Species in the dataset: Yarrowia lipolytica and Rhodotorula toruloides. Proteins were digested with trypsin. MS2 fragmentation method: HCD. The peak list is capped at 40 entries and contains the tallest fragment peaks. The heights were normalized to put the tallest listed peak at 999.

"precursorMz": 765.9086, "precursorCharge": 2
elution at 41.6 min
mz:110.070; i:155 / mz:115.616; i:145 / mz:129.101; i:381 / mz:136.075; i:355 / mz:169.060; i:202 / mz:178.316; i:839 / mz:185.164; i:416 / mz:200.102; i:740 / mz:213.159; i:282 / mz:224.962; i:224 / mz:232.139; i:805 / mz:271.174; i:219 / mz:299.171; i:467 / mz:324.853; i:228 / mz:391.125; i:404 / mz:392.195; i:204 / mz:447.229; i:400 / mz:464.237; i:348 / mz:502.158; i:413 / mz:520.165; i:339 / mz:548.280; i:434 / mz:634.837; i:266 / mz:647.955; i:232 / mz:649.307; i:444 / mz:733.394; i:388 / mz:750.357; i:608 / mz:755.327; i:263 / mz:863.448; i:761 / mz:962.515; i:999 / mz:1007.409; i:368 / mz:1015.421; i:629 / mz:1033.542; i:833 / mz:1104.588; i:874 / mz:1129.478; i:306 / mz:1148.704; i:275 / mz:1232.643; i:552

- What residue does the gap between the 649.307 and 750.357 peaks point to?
  A difference of 101.050 is observed; it matches threonine (T), residue mass 101.048.

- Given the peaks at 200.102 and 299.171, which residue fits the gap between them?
  gap=99.069; residue=valine (V); residue mass=99.068

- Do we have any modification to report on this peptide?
  Modifications to report: none.

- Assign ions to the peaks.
  464.24: y4, 649.31: y6, 750.36: y7, 863.45: y8, 962.52: y9, 1033.54: y10, 1104.59: y11, 1232.64: y12, 200.10: b3, 299.17: b4, 129.10: y1-H2O, 271.17: a4, 185.16: VL-CO internal, 213.16: VL internal

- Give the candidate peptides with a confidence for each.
  GAAVQAAVLTGQTSEK
Probability: 99%
Lower-ranked matches: nothing close

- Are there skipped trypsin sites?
  None were missed.

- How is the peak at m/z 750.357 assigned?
  The ion y7 accounts for m/z 750.357: the last 7 residues (TGQTSEK), charge 1+.